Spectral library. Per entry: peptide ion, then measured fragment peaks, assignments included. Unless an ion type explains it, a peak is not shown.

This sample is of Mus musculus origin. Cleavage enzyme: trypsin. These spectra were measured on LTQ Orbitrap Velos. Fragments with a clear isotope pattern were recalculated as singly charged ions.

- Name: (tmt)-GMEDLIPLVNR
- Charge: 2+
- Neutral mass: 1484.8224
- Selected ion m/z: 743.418
m/z (Th)	height (%)	assignment
112.087	6	immonium R-NH3
158.092	7	y1-NH3
175.119	42	y1
183.150	20	internal IP-CO
211.145	30	internal IP
214.120	5	internal VN
230.171	33	whole tag
259.199	6	a1
272.136	21	y2-NH3
287.193	16	b1
289.163	8	y2
310.214	11	internal PLV
371.203	6	y3-NH3
376.120	3	internal MED
388.233	4	y3
390.238	9	a2
418.233	7	b2
424.258	4	internal PLVN
519.280	5	a3
547.277	9	b3
581.344	25	y5-NH3
598.370	44	y5
662.304	100	b4
711.451	7	y6
747.392	7	a5
775.388	90	b5
824.538	51	y7
860.483	9	a6
888.474	72	b6
939.567	15	y8
1068.608	9	y9
1098.611	7	b8
1199.659	4	y10
1485.833	91	precursor
END
Conf.: secure, 99%